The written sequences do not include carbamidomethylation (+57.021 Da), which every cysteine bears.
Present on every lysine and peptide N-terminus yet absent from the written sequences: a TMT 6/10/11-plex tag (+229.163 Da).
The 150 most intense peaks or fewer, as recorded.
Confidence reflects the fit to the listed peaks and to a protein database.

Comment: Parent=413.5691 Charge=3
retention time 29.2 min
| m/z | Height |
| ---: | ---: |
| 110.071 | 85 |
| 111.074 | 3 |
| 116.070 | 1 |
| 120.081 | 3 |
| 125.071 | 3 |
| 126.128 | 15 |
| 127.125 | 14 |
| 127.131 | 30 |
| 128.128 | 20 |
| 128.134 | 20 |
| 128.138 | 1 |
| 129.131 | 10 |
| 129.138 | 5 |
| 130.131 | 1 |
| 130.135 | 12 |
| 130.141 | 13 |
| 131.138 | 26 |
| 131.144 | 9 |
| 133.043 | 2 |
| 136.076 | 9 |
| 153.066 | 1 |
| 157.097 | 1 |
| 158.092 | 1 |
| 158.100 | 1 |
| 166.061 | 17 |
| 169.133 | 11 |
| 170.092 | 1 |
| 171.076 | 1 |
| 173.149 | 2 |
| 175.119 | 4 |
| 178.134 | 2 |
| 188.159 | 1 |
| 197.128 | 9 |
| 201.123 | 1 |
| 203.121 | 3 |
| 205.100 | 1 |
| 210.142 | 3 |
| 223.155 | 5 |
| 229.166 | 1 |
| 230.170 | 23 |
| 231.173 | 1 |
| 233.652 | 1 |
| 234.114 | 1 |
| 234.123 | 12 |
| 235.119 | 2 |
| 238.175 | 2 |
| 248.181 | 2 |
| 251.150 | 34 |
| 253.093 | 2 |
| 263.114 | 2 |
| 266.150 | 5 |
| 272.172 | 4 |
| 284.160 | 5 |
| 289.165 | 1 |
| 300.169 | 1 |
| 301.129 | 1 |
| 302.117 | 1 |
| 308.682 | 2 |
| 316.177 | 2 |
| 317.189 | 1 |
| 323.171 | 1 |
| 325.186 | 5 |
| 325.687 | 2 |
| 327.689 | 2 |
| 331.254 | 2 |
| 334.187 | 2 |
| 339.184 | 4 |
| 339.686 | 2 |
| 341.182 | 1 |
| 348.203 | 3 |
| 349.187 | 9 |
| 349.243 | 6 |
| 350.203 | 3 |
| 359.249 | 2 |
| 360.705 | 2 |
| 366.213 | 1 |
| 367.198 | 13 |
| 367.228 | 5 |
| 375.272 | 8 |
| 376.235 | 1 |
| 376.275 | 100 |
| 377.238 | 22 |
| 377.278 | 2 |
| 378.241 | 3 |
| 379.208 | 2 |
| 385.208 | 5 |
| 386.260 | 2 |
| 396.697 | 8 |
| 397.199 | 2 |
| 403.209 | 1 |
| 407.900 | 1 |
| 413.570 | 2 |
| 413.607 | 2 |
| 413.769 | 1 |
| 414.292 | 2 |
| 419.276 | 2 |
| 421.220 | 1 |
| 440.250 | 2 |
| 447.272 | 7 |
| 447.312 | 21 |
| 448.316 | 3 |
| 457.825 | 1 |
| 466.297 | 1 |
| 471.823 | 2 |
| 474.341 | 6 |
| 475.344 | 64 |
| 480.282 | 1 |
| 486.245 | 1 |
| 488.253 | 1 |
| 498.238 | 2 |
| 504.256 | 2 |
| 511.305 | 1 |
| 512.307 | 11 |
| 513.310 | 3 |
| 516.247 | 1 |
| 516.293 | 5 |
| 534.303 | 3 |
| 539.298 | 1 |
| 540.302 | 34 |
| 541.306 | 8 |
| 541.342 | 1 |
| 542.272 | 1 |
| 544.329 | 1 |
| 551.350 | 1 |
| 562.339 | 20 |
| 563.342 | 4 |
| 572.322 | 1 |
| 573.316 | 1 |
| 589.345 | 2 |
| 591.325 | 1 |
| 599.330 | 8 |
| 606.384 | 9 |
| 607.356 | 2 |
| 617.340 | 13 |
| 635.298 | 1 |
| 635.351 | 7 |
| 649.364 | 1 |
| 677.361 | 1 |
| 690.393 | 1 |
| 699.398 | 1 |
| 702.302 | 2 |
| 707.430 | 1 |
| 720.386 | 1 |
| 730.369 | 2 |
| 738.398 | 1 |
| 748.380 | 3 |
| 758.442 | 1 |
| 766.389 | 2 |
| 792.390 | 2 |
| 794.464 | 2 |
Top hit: TTSSADAK
Match confidence: likely, 75%
Neutral mass: 1237.685 Da
Peak annotations: 376.275 [y1 +K]; 447.312 [y2 +A]; 562.339 [y3 +D]; 317.189 [y4++ +A]; 360.705 [y5++ +S]; 677.361 [b5]; 792.390 [b6 +D]; 359.249 [y1-NH3]; 544.329 [y3-H2O]; 308.682 [y4-NH3++]; 407.900 [precursor-NH3+++]; 413.570 [precursor+++]; 230.170 [tag ion]; 126.128 [reporter]; 127.125 [reporter]; 127.131 [reporter]; 128.128 [reporter]; 128.134 [reporter]; 128.138 [reporter]; 129.131 [reporter]; 129.138 [reporter]; 130.131 [reporter]; 130.135 [reporter]; 130.141 [reporter]; 131.138 [reporter]; 131.144 [reporter]; 231.173 [tag ion isotope]; 377.278 [y1 isotope]; 448.316 [y2 isotope]; 563.342 [y3 isotope]

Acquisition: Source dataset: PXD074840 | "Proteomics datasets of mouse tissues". The sample was taken from Mus musculus. Recorded for this sample: strain: C57BL/6N; sex: male and female mixed in TMT set. The proteins were cleaved with trypsin. These are HCD spectra acquired on Orbitrap Exploris 240.